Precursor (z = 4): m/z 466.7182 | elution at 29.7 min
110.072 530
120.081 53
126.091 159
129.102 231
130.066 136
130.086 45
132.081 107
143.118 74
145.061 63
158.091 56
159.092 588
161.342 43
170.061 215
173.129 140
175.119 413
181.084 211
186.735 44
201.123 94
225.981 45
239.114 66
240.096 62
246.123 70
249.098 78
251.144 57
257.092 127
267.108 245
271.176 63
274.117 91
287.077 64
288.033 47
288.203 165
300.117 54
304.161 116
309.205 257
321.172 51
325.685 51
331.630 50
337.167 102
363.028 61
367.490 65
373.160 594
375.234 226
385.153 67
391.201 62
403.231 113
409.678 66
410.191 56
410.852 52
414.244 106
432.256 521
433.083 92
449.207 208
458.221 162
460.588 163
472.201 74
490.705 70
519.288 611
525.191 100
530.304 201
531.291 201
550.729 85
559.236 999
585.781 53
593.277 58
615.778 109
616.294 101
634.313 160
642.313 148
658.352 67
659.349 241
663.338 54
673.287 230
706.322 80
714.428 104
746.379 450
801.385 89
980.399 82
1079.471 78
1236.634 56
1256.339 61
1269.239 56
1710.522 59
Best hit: HEEEHRPSDLDSGSIR (confidence 0.99)
Molecular formula: C75H118N26O30
Mass error: -3.8 ppm
Intensity explained: 48%
Bond coverage: 11 of 15
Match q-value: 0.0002
From protein: Ubiquitin carboxyl-terminal hydrolase 26 (Usp26, Q99MX1)
Protein positions: 644-659
Measured neutral mass: 1862.844 Da
Order taken from the database: H1-E2, P7-D9
Labelled peaks:
* 110.072 = imm H
* 145.061 = internal SG
* 158.091 = y1-NH3
* 173.129 = internal SI-CO
* 175.119 = y1
* 201.123 = internal SI
* 239.114 = a2
* 249.098 = b2-H2O
* 251.144 = y5-H2O²⁺
* 267.108 = b2
* 271.176 = y2-NH3
* 288.203 = y2
* 300.117 = internal PSD
* 331.630 = b5²⁺
* 373.160 = b9³⁺
* 375.234 = y3
* 409.678 = b6²⁺
* 410.852 = b10³⁺
* 414.244 = y4-H2O
* 432.256 = y4
* 519.288 = y5
* 525.191 = b4
* 550.729 = b9-NH3²⁺
* 559.236 = b9²⁺
* 615.778 = b10²⁺
* 634.313 = y6
* 673.287 = b11²⁺

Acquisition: The sample originates from Mus musculus. Experimental condition: strain: E14 mouse embryonic stem cells; material: cell lysate; genotype: stable expression of human PADI4; extract: cyclic peptide pull-down. The protease used was trypsin. Fragmentation was carried out by HCD, with Q Exactive as the instrument.